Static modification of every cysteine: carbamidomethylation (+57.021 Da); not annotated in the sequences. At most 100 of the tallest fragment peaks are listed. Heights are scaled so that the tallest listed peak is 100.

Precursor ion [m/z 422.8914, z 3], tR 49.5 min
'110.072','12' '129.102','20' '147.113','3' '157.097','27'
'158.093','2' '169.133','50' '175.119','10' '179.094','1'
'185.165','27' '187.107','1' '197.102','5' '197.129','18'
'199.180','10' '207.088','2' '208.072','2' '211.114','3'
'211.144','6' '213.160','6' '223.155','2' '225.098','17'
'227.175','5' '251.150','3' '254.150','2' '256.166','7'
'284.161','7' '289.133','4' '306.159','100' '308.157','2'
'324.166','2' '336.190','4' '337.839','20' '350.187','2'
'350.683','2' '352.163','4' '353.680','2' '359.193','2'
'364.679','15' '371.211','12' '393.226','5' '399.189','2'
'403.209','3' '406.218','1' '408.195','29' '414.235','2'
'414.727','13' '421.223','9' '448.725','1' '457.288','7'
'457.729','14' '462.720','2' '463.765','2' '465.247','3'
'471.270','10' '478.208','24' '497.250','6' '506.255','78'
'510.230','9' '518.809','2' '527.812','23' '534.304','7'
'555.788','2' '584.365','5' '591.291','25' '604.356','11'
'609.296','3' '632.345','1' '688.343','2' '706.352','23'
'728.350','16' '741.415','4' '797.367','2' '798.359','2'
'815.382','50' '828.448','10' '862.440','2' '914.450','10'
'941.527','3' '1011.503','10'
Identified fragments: y1 +R at 175.119 | y2 +M at 306.159 | y4 +GD at 478.208 | y5 +L at 591.291 | y6 +H at 728.350 | y6 2+ at 364.679 | y7 +S at 815.382 | y7 2+ at 408.195 | y8 +V at 914.450 | y8 2+ at 457.729 | y9 +P at 1011.503 | y9 2+ at 506.255 | y9 3+ at 337.839 | y10 2+ +V at 555.788 | b2 +VG at 157.097 | b3 +V at 256.166 | y1-NH3 at 158.093 | y2-NH3 at 289.133 | y7-H2O at 797.367 | y7-NH3 at 798.359 | y7-H2O 2+ at 399.189 | y8-H2O 2+ at 448.725 | y9-H2O 2+ at 497.250 | a2 at 129.102 | internal VP-CO at 169.133 | internal VS at 187.107 | internal SH-CO at 197.102 | internal VP at 197.129 | internal SH-H2O at 207.088 | internal HL-CO at 223.155 | internal SH at 225.098 | internal HL at 251.150 | internal GVP at 254.150 | internal PVS at 284.161 | internal VSH at 324.166 | internal PVSHL at 534.304 | imm(H) at 110.072
Candidates, best first:
#1 VGVPVSHLGDMR, probability 99%
Formula: C54H91N17O16S; Cleavages seen: 9 of 11; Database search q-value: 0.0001; Stretches of unproven order: V1-G2, G9-D10

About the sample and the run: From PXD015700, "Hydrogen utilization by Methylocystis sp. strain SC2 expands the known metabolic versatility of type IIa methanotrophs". Sample origin: Methylocystis hydrogenophila. Sample details: strain: SC2; material: cells. Digestion protease: trypsin. These spectra were measured on Q Exactive.